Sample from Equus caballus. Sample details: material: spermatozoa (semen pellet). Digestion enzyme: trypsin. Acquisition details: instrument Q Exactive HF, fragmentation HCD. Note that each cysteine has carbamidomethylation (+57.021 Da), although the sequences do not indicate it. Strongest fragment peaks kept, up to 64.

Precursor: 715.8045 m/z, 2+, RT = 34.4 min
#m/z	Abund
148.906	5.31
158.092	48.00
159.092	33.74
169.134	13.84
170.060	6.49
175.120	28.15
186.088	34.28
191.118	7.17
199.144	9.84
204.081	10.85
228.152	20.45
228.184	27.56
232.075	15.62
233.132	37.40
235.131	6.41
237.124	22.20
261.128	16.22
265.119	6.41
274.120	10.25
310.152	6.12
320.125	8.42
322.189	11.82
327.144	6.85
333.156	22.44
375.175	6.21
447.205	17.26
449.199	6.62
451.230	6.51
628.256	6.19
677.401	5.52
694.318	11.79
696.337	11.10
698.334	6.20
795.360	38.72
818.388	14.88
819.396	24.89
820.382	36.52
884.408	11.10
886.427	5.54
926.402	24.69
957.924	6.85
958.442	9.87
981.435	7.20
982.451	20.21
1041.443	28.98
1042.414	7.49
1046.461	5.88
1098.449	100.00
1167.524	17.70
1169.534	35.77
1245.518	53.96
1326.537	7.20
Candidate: NAFGDMTNEEFR
Assignment confidence: 0.99
PTMs: none; Error: +0.9 ppm; Matched intensity: 44%; Cleavages seen: 9 of 11; Cleavage: one end was not made by the enzyme; Residues the ladder does not order: N1-A2, N8-E9
Marked peaks:
y9: 1098.449
y10: 1245.518
a2: 158.092
y6: 795.360
b2: 186.088
y8: 1041.443
y1: 175.120
y7: 926.402
b3: 333.156
y2: 322.189
y5: 694.318
internal-FGD: 320.125
y3: 451.230